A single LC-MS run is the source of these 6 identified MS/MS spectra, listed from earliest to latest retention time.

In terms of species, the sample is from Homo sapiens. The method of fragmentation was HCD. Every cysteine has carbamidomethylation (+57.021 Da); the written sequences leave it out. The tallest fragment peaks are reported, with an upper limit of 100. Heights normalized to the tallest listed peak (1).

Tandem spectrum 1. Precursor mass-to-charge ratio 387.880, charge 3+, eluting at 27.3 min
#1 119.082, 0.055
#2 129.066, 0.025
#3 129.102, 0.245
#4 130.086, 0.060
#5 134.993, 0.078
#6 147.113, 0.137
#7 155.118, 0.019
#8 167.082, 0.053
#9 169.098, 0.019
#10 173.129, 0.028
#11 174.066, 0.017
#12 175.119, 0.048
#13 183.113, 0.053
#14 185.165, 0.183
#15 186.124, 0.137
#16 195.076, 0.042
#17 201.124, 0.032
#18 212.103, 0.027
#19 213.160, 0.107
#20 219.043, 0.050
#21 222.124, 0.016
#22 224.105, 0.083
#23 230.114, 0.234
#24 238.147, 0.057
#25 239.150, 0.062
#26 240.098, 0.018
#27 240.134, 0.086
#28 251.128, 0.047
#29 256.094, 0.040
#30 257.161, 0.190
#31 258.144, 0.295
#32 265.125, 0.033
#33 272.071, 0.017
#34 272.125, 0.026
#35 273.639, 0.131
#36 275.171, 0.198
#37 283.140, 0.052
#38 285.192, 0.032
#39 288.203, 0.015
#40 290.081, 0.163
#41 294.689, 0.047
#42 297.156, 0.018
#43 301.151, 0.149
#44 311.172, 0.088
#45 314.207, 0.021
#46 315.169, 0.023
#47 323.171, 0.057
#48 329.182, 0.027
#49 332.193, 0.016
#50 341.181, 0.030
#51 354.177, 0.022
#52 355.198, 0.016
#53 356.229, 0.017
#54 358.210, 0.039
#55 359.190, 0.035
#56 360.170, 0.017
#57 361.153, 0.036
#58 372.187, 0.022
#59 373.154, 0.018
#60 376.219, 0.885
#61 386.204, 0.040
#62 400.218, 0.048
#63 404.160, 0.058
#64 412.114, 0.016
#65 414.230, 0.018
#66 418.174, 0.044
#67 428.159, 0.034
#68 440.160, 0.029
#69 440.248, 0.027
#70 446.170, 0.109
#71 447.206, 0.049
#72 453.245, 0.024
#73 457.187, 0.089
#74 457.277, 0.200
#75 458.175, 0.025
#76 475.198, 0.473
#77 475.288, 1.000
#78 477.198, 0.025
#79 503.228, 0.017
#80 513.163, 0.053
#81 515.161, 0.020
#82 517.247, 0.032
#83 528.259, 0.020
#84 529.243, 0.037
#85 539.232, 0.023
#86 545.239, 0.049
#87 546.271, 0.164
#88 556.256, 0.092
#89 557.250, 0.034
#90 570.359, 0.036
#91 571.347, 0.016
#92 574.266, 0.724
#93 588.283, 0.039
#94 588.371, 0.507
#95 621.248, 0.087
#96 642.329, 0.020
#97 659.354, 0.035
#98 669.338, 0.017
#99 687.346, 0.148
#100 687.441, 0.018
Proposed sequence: KDCAVIVTQK - high
What each peak is:
* 129.102 = y1-H2O
* 130.086 = y1-NH3
* 147.113 = y1
* 173.129 = int(VT-CO)
* 183.113 = int(VT-H2O)
* 185.165 = int(VI-CO)
* 201.124 = int(VT)
* 212.103 = int(TQ-H2O)
* 213.160 = int(VI)
* 230.114 = int(TQ)
* 238.147 = y4++
* 257.161 = y2-H2O
* 258.144 = y2-NH3
* 275.171 = y2
* 294.689 = y5++
* 311.172 = int(VTQ-H2O)
* 314.207 = int(IVT)
* 329.182 = int(VTQ)
* 358.210 = y3-H2O
* 359.190 = y3-NH3
* 376.219 = y3
* 404.160 = b3
* 446.170 = int(DCAV)
* 457.187 = b4-H2O
* 457.277 = y4-H2O
* 458.175 = b4-NH3
* 475.198 = b4
* 475.288 = y4
* 546.271 = a5
* 556.256 = b5-H2O
* 570.359 = y5-H2O
* 571.347 = y5-NH3
* 574.266 = b5
* 588.371 = y5
* 659.354 = a6
* 669.338 = b6-H2O
* 687.346 = b6
* 687.441 = y6

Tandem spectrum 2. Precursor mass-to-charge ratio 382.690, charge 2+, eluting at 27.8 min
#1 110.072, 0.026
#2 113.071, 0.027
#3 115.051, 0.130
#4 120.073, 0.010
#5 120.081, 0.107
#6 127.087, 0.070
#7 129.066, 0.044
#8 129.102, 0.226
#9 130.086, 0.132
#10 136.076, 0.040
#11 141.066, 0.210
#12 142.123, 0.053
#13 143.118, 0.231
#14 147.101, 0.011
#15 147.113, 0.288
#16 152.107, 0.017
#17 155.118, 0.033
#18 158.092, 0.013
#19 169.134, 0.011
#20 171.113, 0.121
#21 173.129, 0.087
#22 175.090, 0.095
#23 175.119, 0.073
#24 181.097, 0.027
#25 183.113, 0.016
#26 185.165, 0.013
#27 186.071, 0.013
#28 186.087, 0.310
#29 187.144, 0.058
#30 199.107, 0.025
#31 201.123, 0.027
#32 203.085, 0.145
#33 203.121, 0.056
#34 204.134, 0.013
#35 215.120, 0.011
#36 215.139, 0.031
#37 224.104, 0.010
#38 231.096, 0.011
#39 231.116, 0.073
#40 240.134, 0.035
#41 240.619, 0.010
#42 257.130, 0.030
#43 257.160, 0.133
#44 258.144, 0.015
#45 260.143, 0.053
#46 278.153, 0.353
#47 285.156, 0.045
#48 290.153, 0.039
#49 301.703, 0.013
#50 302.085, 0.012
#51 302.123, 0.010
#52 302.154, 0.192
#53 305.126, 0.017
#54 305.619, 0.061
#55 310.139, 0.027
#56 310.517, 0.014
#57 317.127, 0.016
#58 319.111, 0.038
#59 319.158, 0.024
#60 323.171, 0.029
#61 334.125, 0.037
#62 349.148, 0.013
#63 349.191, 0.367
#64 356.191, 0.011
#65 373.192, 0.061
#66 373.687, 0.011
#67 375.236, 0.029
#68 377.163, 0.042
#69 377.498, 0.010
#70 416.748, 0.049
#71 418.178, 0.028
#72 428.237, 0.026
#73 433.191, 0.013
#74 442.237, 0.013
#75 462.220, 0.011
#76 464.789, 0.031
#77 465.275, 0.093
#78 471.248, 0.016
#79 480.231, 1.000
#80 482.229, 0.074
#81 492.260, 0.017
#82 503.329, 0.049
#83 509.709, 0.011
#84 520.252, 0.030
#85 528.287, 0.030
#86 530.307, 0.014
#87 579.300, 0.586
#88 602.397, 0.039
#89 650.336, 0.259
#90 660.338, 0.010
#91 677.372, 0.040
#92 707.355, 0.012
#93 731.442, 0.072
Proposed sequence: GGAVMAMK - fairly high
What each peak is:
* 115.051 = b2
* 129.066 = int(GA)
* 129.102 = y1-H2O
* 130.086 = y1-NH3
* 143.118 = int(AV-CO)
* 147.113 = y1
* 158.092 = a3
* 171.113 = int(AV)
* 175.090 = int(MA-CO)
* 186.087 = b3
* 203.085 = int(MA)
* 203.121 = int(VM-CO)
* 231.116 = int(VM)
* 240.619 = y4++
* 257.160 = a4
* 260.143 = y2-H2O
* 278.153 = y2
* 285.156 = b4
* 290.153 = y5++
* 302.154 = int(AVM)
* 334.125 = int(MAM)
* 349.191 = y3
* 373.192 = int(AVMA)
* 373.687 = precursor-H2O++
* 433.191 = int(VMAM)
* 462.220 = y4-H2O
* 480.231 = y4
* 579.300 = y5
* 650.336 = y6
* 707.355 = y7

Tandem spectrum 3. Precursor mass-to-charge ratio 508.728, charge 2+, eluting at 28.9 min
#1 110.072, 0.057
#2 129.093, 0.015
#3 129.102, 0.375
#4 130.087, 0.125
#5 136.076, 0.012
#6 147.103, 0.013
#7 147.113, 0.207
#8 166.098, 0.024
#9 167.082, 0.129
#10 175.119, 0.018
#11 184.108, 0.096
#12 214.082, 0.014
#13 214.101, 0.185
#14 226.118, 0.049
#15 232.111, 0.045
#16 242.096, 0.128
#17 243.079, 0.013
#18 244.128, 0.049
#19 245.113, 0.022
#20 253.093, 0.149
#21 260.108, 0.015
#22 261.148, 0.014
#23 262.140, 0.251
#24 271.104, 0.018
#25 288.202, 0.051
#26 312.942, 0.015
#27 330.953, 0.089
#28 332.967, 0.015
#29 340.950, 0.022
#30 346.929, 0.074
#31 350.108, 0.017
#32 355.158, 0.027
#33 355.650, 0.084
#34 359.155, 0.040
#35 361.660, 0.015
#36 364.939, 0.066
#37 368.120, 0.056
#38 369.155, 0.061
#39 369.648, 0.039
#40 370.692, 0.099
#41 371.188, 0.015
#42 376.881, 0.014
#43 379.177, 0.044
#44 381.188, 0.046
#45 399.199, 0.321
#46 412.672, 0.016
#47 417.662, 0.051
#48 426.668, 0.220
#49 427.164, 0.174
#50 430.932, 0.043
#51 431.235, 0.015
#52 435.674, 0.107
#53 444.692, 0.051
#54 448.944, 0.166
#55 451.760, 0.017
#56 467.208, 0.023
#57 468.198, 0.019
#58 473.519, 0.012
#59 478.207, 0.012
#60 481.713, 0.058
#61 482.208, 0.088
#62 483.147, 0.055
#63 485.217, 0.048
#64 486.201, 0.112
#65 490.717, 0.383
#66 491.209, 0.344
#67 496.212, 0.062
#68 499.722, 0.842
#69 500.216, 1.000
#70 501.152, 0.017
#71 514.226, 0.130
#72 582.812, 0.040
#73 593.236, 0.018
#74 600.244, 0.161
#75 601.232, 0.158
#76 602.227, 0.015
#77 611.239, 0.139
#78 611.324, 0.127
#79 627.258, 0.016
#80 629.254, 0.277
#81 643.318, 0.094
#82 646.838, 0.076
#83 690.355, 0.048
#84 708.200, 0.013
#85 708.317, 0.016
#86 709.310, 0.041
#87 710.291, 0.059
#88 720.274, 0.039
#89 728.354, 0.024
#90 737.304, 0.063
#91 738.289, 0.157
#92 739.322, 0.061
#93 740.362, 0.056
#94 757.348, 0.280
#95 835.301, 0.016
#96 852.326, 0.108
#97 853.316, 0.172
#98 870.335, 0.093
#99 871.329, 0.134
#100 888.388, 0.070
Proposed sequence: QMKDDHDK - high
What each peak is:
* 110.072 = Imm-H
* 129.102 = y1-H2O
* 130.087 = y1-NH3
* 147.113 = y1
* 232.111 = a2
* 242.096 = b2-H2O
* 243.079 = b2-NH3
* 244.128 = y2-H2O
* 245.113 = y2-NH3
* 253.093 = int(DH)
* 260.108 = b2
* 262.140 = y2
* 359.155 = int(KDD)
* 368.120 = int(DDH)
* 369.155 = b6-H2O++
* 369.648 = b6-NH3++
* 379.177 = y6++
* 381.188 = y3-H2O
* 399.199 = y3
* 426.668 = b7-H2O++
* 427.164 = b7-NH3++
* 435.674 = b7++
* 483.147 = int(DDHD)
* 485.217 = b4-H2O
* 486.201 = b4-NH3
* 496.212 = y4-H2O
* 499.722 = precursor-H2O++
* 500.216 = precursor-NH3++
* 514.226 = y4
* 600.244 = b5-H2O
* 601.232 = b5-NH3
* 611.239 = y5-H2O
* 629.254 = y5
* 737.304 = b6-H2O
* 738.289 = b6-NH3
* 757.348 = y6
* 852.326 = b7-H2O
* 853.316 = b7-NH3
* 870.335 = b7
* 888.388 = y7

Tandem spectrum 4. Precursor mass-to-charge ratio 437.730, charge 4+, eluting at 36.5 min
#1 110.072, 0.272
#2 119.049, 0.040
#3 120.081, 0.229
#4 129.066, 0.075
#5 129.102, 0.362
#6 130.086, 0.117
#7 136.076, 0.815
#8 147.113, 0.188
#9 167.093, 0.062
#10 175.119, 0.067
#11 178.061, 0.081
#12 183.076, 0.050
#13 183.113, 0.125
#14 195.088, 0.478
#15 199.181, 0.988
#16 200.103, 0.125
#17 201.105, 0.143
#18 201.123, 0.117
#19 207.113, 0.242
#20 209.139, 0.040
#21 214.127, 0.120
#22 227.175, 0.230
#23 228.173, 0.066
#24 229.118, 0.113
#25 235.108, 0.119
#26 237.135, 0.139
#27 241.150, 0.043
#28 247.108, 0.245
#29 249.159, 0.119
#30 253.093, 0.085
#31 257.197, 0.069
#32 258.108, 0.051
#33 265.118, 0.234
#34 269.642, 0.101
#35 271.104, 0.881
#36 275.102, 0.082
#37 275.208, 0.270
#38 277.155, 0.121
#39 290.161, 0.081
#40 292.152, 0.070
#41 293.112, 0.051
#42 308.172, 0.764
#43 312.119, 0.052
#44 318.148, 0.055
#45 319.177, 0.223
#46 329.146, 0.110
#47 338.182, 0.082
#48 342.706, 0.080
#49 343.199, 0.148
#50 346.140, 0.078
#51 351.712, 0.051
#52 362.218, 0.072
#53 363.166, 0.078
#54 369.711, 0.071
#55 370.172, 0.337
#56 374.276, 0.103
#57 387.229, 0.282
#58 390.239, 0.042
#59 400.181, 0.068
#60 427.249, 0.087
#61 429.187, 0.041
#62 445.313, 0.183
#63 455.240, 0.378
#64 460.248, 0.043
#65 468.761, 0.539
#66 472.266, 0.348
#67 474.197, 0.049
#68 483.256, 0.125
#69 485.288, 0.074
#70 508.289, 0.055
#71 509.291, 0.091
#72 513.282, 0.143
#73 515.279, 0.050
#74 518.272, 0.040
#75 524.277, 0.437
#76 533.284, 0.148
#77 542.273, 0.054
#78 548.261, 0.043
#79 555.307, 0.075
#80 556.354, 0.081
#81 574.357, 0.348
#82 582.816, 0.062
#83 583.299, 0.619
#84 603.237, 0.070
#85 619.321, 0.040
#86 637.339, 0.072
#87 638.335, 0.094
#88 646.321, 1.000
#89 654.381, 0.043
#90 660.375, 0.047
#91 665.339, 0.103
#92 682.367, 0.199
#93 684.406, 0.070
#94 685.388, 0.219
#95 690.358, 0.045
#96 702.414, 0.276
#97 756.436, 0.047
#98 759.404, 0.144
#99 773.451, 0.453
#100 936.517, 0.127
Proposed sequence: GHLFQVEYAQEAVKK with an M+1 precursor - fairly high
What each peak is:
* 110.072 = Imm-H
* 120.081 = Imm-F
* 129.102 = y1-H2O
* 130.086 = y1-NH3
* 136.076 = Imm-Y
* 147.113 = y1
* 167.093 = a2
* 195.088 = b2
* 200.103 = int(AQ)
* 201.123 = int(VE-CO)
* 207.113 = int(YA-CO)
* 229.118 = int(VE)
* 235.108 = int(YA)
* 257.197 = y2-H2O
* 258.108 = int(QE)
* 265.118 = int(EY-CO)
* 275.102 = int(EY-H2O)
* 275.208 = y2
* 290.161 = b3-H2O
* 292.152 = b5++
* 293.112 = int(EY)
* 308.172 = b3
* 329.146 = int(AQE)
* 342.706 = y6-H2O++
* 343.199 = y6-NH3++
* 351.712 = y6++
* 363.166 = int(YAQ)
* 374.276 = y3
* 387.229 = y7++
* 400.181 = int(AQEA)
* 427.249 = a4
* 445.313 = y4
* 455.240 = b4
* 460.248 = y8-NH3++
* 468.761 = y8++
* 524.277 = y9-H2O++
* 533.284 = y9++
* 555.307 = a5
* 574.357 = y5
* 582.816 = y10++
* 583.299 = b5
* 638.335 = y11-NH3++
* 665.339 = b6-NH3
* 682.367 = b6
* 684.406 = y6-H2O
* 685.388 = y6-NH3
* 702.414 = y6
* 773.451 = y7
* 936.517 = y8

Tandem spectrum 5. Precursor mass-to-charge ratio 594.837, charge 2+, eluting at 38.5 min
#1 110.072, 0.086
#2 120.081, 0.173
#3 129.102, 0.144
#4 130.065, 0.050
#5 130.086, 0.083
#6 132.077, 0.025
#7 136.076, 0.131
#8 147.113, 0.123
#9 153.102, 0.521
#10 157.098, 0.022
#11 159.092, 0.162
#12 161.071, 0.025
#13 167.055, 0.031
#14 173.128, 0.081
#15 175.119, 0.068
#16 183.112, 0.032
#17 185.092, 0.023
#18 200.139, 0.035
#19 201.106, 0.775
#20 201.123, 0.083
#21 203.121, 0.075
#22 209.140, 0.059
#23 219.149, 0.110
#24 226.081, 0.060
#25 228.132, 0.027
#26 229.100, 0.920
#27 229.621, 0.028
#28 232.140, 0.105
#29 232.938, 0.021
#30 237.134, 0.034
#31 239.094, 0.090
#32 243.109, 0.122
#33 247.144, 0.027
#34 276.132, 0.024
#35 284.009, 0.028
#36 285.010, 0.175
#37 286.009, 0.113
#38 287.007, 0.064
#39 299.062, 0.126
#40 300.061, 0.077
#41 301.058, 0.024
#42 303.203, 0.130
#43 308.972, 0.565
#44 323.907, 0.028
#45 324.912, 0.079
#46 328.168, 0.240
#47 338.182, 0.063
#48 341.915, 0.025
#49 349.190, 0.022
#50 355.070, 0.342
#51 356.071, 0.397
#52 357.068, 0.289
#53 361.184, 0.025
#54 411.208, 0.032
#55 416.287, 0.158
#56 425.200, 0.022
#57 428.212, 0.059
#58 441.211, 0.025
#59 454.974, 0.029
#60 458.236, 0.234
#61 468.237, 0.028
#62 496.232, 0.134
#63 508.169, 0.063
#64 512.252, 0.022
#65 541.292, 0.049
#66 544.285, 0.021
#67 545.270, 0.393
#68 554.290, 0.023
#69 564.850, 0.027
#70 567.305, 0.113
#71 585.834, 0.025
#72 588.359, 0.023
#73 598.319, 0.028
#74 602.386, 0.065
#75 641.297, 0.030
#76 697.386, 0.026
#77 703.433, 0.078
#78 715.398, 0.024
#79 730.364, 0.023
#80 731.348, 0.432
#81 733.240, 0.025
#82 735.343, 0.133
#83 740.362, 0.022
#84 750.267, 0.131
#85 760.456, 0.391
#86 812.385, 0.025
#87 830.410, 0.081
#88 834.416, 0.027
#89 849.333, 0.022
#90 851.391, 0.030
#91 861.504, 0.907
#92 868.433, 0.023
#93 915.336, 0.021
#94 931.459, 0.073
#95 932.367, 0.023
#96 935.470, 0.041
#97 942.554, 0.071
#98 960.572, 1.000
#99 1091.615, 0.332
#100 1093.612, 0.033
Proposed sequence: PMVTGTSVLGVK - high
What each peak is:
* 129.102 = y1-H2O
* 130.086 = y1-NH3
* 147.113 = y1
* 157.098 = int(GV)
* 173.128 = int(VT-CO)
* 183.112 = int(VT-H2O)
* 201.106 = a2
* 201.123 = int(VT)
* 229.100 = b2
* 303.203 = y3
* 328.168 = b3
* 411.208 = b4-H2O
* 416.287 = y4
* 585.834 = precursor-H2O++
* 602.386 = y6
* 703.433 = y7
* 760.456 = y8
* 861.504 = y9
* 942.554 = y10-H2O
* 960.572 = y10
* 1091.615 = y11

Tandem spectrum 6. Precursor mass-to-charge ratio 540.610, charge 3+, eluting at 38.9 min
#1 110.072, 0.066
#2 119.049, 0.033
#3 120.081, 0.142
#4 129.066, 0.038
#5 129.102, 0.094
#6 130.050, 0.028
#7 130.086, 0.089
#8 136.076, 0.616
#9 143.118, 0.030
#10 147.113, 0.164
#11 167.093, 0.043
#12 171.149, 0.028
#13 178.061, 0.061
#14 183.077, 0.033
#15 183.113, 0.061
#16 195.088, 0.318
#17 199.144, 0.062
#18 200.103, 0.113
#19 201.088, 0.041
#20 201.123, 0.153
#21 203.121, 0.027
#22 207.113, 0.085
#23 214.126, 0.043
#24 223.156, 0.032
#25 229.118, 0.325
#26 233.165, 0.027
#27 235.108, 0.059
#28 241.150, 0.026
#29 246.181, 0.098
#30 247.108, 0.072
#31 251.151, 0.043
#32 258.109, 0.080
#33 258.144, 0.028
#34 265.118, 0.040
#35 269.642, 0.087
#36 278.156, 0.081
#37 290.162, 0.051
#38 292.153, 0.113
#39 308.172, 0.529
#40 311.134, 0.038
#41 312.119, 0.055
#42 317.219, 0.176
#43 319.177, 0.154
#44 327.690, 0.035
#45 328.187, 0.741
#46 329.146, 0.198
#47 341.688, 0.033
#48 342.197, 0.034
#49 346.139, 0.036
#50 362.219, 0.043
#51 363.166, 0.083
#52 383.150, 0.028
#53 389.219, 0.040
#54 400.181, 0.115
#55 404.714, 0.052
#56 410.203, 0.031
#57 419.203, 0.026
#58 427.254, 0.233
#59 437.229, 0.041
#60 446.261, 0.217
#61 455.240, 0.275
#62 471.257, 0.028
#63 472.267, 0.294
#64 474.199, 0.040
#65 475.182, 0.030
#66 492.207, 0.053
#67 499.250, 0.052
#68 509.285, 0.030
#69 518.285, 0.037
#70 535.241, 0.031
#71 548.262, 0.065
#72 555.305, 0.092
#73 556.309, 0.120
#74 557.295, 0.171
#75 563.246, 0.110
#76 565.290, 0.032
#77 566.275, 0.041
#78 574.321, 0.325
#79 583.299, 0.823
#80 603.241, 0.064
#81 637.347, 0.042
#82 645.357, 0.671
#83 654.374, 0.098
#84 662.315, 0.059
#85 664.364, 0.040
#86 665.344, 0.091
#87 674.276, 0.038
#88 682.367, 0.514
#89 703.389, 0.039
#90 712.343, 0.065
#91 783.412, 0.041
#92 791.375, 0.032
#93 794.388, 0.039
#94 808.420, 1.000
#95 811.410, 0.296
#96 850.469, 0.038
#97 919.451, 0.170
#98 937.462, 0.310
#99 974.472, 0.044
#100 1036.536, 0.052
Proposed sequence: GHLFQVEYAQEAVK with an M+1 precursor - fairly high
What each peak is:
* 110.072 = Imm-H
* 120.081 = Imm-F
* 129.102 = y1-H2O
* 130.086 = y1-NH3
* 136.076 = Imm-Y
* 147.113 = y1
* 167.093 = a2
* 183.077 = int(EA-H2O)
* 195.088 = b2
* 200.103 = int(AQ)
* 201.088 = int(EA)
* 201.123 = int(VE-CO)
* 207.113 = int(YA-CO)
* 223.156 = int(HL-CO)
* 229.118 = int(VE)
* 235.108 = int(YA)
* 246.181 = y2
* 251.151 = int(HL)
* 258.109 = int(QE)
* 290.162 = b3-H2O
* 292.153 = b5++
* 308.172 = b3
* 311.134 = int(AQE-H2O)
* 317.219 = y3
* 329.146 = int(AQE)
* 341.688 = b6++
* 363.166 = int(YAQ)
* 389.219 = int(LFQ)
* 400.181 = int(AQEA)
* 404.714 = y7++
* 437.229 = b4-H2O
* 446.261 = y4
* 455.240 = b4
* 492.207 = int(EYAQ)
* 555.305 = a5
* 556.309 = y5-H2O
* 557.295 = y5-NH3
* 565.290 = b5-H2O
* 566.275 = b5-NH3
* 574.321 = y5
* 583.299 = b5
* 645.357 = y6
* 654.374 = a6
* 665.344 = b6-NH3
* 682.367 = b6
* 783.412 = a7
* 794.388 = b7-NH3
* 808.420 = y7
* 811.410 = b7
* 919.451 = y8-H2O
* 937.462 = y8
* 974.472 = b8
* 1036.536 = y9